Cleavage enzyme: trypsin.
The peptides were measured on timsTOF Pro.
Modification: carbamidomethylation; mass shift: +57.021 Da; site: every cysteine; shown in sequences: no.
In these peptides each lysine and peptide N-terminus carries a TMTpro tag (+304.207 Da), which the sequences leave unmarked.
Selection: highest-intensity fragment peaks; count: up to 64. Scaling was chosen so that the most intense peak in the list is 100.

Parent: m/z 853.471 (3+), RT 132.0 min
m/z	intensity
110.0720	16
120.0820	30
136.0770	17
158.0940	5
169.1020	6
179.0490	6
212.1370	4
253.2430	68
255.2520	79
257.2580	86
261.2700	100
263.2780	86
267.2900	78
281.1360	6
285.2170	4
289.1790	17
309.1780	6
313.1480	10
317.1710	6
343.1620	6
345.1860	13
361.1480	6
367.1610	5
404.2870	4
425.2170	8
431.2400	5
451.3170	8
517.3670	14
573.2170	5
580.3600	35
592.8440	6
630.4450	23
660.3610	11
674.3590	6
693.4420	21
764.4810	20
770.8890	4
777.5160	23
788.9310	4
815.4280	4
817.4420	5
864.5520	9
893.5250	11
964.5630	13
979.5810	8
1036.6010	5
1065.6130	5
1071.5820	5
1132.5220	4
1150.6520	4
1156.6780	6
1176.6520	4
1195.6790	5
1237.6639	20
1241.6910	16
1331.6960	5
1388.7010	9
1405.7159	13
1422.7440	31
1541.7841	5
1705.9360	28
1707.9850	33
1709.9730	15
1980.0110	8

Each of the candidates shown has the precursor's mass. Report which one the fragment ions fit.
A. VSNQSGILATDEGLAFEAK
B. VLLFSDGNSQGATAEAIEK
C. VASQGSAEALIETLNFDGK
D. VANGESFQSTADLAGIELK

It's B: VLLFSDGNSQGATAEAIEK.

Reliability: 0.99
Ion assignments: 451.3170 y_1, 580.3600 y_2, 693.4420 y_3, 764.4810 y_4, 893.5250 y_5, 964.5630 y_6, 1065.6130 y_7, 404.2870 b_1, 517.3670 b_2, 630.4450 b_3, 777.5160 b_4, 864.5520 b_5, 979.5810 b_6, 1036.6010 b_7, 1150.6520 b_8, 1237.6639 b_9, 1422.7440 b_11, 1176.6520 y_9-NH3, 1405.7159 b_11-NH3, 120.0820 Imm-F